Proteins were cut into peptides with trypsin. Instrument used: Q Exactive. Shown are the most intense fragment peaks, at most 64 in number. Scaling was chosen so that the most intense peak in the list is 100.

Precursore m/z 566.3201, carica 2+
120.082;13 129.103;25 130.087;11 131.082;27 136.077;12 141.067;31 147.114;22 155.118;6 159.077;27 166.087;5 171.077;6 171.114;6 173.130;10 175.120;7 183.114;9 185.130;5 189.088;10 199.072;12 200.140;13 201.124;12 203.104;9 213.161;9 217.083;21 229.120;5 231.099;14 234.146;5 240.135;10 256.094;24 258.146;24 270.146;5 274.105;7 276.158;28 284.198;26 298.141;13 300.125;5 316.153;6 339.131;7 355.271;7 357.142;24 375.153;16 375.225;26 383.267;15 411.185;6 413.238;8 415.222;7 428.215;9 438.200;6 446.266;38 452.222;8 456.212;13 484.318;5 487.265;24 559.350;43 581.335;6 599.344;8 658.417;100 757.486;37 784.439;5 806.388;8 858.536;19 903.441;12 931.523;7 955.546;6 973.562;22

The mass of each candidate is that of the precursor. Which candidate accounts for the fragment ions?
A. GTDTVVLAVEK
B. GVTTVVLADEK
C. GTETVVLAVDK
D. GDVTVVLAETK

GTDTVVLAVEK, labeled A.

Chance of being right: 0.99
Ion assignments: 129.103 y(1)-H2O, 130.087 y(1)-NH3, 131.082 a(2), 141.067 b(2)-H2O, 147.114 y(1), 159.077 b(2), 171.114 internal-AV, 173.130 internal-TV-CO, 183.114 internal-TV-H2O, 185.130 internal-LA, 189.088 internal-TD-CO, 199.072 internal-TD-H2O, 201.124 internal-TV, 213.161 internal-VL, 217.083 internal-TD, 229.120 internal-VE, 256.094 b(3)-H2O, 258.146 y(2)-H2O, 274.105 b(3), 276.158 y(2), 284.198 internal-VLA, 298.141 internal-DTV-H2O, 316.153 internal-DTV, 357.142 b(4)-H2O, 375.153 b(4), 375.225 y(3), 383.267 internal-VVLA, 415.222 internal-DTVV, 446.266 y(4), 456.212 b(5)-H2O, 559.350 y(5), 658.417 y(6), 757.486 y(7), 858.536 y(8), 955.546 y(9)-H2O, 973.562 y(9)